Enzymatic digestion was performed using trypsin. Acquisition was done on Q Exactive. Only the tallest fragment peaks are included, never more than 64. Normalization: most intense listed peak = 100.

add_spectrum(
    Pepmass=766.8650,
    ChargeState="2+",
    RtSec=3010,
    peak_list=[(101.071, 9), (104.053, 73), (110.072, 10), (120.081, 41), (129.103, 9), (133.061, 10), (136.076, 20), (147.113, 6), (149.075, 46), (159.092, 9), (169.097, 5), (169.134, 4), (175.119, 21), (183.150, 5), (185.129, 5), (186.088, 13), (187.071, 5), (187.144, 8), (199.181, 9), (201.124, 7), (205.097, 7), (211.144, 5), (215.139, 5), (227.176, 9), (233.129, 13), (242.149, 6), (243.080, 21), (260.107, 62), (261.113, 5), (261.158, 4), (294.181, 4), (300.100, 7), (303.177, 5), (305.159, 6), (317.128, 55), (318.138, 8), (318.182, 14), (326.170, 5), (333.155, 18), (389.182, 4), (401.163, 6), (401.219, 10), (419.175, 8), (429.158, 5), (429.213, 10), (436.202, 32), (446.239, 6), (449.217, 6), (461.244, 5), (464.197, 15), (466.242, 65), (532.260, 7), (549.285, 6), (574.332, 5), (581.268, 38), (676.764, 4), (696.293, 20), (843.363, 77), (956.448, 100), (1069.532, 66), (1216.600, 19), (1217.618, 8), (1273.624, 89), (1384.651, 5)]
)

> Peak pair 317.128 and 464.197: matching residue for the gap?
The match is phenylalanine (F): gap 147.069, residue mass 147.068.

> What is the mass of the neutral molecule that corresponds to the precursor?
Subtract 1.00728 from the m/z and multiply the result by 2: 1531.715 Da.

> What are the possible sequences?
1) MQGFIIFDDYGAR, probability 0.99

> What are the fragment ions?
101.071 -> imm Q, 104.053 -> imm M, 120.081 -> imm F, 136.076 -> imm Y, 175.119 -> y1, 186.088 -> int QG, 199.181 -> int II-CO, 205.097 -> int GF, 227.176 -> int II, 243.080 -> b2-NH3, 260.107 -> b2, 261.158 -> int FI, 300.100 -> b3-NH3, 303.177 -> y3, 317.128 -> b3, 318.182 -> int GFI, 333.155 -> int QGF, 436.202 -> a4, 446.239 -> int QGFI, 449.217 -> y4-NH3, 464.197 -> b4, 466.242 -> y4, 581.268 -> y5, 696.293 -> y6, 843.363 -> y7, 956.448 -> y8, 1069.532 -> y9, 1216.600 -> y10, 1273.624 -> y11, 1384.651 -> y12-NH3

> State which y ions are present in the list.
y1, y3, y4, y5, y6, y7, y8, y9, y10 and y11.

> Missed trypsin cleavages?
None were missed.